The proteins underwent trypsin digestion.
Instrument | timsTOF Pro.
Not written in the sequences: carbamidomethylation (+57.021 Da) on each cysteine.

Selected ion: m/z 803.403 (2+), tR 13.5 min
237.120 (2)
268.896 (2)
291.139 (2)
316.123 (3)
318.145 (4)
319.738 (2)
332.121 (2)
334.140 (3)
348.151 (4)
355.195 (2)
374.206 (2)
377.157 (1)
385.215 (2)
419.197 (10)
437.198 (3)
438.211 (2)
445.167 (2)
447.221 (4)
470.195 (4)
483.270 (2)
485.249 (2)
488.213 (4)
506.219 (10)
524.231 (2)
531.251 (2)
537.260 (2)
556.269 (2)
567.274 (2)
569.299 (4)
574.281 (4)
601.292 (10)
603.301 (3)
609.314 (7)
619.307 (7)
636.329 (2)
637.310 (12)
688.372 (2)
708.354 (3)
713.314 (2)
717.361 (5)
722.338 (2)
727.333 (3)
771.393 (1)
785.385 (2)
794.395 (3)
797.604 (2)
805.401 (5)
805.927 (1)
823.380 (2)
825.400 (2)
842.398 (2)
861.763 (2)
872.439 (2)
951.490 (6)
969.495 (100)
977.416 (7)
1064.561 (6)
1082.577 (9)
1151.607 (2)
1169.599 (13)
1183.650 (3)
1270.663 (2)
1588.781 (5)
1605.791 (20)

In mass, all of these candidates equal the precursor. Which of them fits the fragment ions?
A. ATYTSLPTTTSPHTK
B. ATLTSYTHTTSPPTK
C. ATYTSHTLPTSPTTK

A fits best. b and y ions matched to peaks: 13 for A, 5 for B and 8 for C.

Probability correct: 0.99
Labelled peaks:
385.215 → y3+ +HTK
569.299 → y5+ +SP
771.393 → y7+ +TT
872.439 → y8+ +T
969.495 → y9+ +P
485.249 → y9++
1082.577 → y10+ +L
1169.599 → y11+ +S
1270.663 → y12+ +T
717.361 → y13++ +Y
437.198 → b4+
524.231 → b5+ +S
637.310 → b6+ +L
951.490 → y9-H2O+
1064.561 → y10-H2O+
1151.607 → y11-H2O+
708.354 → y13-H2O++
318.145 → b3-H2O+
506.219 → b5-H2O+
619.307 → b6-H2O+
794.395 → precursor-H2O++
1605.791 → precursor+